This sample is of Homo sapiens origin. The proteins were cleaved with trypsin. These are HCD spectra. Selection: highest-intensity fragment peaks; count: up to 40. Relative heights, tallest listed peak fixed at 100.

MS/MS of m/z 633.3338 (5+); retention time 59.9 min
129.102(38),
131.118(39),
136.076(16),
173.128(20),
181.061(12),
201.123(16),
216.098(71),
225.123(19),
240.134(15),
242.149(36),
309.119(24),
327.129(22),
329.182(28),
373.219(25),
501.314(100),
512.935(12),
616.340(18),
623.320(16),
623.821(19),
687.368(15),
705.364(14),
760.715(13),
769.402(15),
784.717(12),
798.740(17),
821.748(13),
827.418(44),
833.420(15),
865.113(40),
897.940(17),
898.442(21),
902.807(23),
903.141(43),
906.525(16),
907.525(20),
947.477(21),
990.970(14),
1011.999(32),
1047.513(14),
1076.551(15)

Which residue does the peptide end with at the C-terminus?
K, lysine.

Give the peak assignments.
ion	m/z
y1-H2O+	129.10
imm(Y)	136.08
int. LS-CO	173.13
int. LS	201.12
int. QS	216.10
b2-NH3+	225.12
b2+	242.15
b3+	329.18
y4+	501.31
y12+++	512.94
y5+	616.34
y10++	623.32
y10++ iso1	623.82
y11++	687.37
y18+++	760.72
y20+++	827.42
y13++	833.42
y21+++	865.11
y14++	897.94
y14++ iso1	898.44
y22+++	902.81
y22+++ iso1	903.14
y15++	947.48
y16++	1012.00

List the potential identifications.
{"LQSQLLSLEKEVEEYKNFRPDDPTRK": 0.99}